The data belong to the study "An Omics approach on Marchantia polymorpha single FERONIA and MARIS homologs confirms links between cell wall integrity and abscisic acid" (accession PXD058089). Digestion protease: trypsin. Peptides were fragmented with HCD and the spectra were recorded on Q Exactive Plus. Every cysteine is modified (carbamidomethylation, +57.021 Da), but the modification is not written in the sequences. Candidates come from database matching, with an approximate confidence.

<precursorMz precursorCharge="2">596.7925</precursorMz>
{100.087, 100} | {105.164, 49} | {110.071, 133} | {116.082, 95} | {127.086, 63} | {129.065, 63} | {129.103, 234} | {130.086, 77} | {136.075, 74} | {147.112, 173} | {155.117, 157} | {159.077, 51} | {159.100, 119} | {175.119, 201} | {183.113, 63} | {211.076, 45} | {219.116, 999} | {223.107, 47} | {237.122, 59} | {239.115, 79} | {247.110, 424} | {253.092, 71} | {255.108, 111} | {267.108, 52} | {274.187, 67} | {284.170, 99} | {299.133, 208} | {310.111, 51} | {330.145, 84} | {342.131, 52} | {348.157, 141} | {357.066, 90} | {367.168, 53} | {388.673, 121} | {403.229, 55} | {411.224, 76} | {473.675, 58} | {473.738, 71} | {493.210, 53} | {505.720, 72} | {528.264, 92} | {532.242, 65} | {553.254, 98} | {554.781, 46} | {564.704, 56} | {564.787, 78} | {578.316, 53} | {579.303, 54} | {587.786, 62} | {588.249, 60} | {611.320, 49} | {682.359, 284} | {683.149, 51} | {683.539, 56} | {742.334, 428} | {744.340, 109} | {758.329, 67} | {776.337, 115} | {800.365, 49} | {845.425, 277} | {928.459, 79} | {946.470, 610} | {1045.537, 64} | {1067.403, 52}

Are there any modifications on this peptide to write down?
Yes. Modification entry: oxidation on M1.

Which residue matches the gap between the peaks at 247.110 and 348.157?
Peak-to-peak difference 101.047; matches threonine (T), residue mass 101.048.

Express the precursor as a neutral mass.
1191.570 Da, obtained as 2 × (m/z − 1.00728).

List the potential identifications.
1. M(ox)VTYAQQAHK	confident

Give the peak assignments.
147.112: y1
284.170: y2
611.320: y5
682.359: y6
845.425: y7
946.470: y8
473.738: y8^2
1045.537: y9
247.110: b2
348.157: b3
129.103: y1-H2O
130.086: y1-NH3
928.459: y8-H2O
183.113: b2-CH4SO
330.145: b3-H2O
493.210: b4-H2O
219.116: a2
564.787: precursor-CH4SO^2
587.786: precursor-H2O^2
110.071: immonium H
136.075: immonium Y

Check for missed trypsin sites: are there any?
None were missed.

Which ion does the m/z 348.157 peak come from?
It is b3 at m/z 348.157: the first 3 residues (MVT), charge 1+.

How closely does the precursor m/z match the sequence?
Error in ppm: -0.2 (calculated m/z 596.7926).